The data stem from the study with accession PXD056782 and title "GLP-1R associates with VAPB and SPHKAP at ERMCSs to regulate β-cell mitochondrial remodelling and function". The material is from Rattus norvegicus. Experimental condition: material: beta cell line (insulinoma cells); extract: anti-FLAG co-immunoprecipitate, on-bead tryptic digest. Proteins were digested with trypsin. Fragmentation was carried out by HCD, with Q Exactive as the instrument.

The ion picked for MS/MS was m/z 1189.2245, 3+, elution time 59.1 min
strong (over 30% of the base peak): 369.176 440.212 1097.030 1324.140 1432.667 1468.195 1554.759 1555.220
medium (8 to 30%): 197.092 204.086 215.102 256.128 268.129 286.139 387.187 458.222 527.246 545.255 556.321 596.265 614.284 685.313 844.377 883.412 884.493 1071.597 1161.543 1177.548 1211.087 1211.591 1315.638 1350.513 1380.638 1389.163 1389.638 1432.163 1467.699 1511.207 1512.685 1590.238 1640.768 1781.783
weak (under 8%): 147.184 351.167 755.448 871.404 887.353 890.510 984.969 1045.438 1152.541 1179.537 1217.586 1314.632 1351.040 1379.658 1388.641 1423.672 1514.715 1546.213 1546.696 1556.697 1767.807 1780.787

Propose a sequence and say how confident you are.
[Acetyl]-ATATASSASEPEVEPQARPEAEGEEDEAKPAGVGR
Estimated probability: 0.99

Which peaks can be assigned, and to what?
197.092 = b2-H2O, 215.102 = b2, 268.129 = b3-H2O, 286.139 = b3, 369.176 = b4-H2O, 387.187 = b4, 440.212 = b5-H2O, 458.222 = b5, 527.246 = b6-H2O, 545.255 = b6, 556.321 = y6, 614.284 = b7-H2O, 685.313 = b8-H2O, 755.448 = y8, 884.493 = y9, 1097.030 = y21++, 1152.541 = y22-H2O++, 1161.543 = y22++, 1211.087 = y23++, 1211.591 = y23++ isotope, 1314.632 = y13, 1315.638 = y25-NH3++, 1324.140 = y25++, 1379.658 = y26-H2O++, 1388.641 = y26++, 1423.672 = y27-NH3++, 1432.163 = y27++, 1432.667 = y27++ isotope, 1467.699 = y28++, 1468.195 = y28++ isotope, 1511.207 = y29++, 1514.715 = y15, 1546.213 = y30-NH3++, 1590.238 = y31++, 1640.768 = y32++

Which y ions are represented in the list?
y6, y8, y9, y13, y15, y21, y22, y23, y25, y26, y27, y28, y29, y31 and y32.

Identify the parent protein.
Spliceosome associated factor 3, U4/U6 recycling protein (Sart3, D3ZAS8), residues 2 to 36.

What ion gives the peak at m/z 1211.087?
The peak at m/z 1211.087 belongs to y23++, i.e. the last 23 residues (VEPQARPEAEGEEDEAKPAGVGR), charge 2+.

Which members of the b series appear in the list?
b2, b3, b4, b5 and b6.